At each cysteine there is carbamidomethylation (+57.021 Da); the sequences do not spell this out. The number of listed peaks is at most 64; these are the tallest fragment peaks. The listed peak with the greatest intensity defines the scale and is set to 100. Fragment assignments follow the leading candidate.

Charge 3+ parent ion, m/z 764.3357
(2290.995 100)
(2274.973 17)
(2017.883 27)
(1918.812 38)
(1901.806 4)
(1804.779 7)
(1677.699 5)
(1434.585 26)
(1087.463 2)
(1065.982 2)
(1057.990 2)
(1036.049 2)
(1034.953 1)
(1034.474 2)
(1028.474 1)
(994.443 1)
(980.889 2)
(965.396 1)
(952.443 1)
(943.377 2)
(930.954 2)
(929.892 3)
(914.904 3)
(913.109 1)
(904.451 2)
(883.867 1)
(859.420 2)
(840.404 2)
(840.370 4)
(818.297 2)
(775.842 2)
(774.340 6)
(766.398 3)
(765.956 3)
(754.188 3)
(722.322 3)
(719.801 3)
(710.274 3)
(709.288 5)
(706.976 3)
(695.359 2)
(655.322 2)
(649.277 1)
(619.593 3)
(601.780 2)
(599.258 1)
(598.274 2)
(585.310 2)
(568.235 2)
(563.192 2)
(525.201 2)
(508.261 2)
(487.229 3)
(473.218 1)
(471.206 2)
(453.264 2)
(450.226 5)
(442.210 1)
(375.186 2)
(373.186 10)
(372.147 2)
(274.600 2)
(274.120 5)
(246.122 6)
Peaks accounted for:
2290.995 → prec
1918.812 → y15
2017.883 → y16
1434.585 → y11
373.186 → b3
1804.779 → y14
774.340 → y12(2+)
246.122 → y3-NH3(2+)
709.288 → y11-NH3(2+)
274.120 → b2
1901.806 → y15-NH3
487.229 → b4
1065.982 → y17(2+)
598.274 → b5-NH3
840.404 → b7-NH3
508.261 → y3
883.867 → b15-NH3(2+)
Proposed peptide: CLVNQEIPNHCSSEDFWR (0.90)
Modified residues: only the fixed ones
Chemical formula: C97H143N29O32S2
Precursor mass error: -1.9 ppm
Intensity explained: 68%
Bond coverage: 7 of 17
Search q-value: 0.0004
Residues the ladder does not order: Q5-E6, P8-D15, F16-R18

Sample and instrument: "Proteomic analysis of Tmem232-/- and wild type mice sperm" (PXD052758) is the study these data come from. Species sampled: Mus musculus. The sample: material: sperm from caudal epididymis; time: 8 weeks old; multiplexed genotypes: Tmem232 knockout and wild type. Protease for the digest: trypsin. MS/MS acquired on timsTOF Pro. Note that fragments of known charge are reported as if singly charged.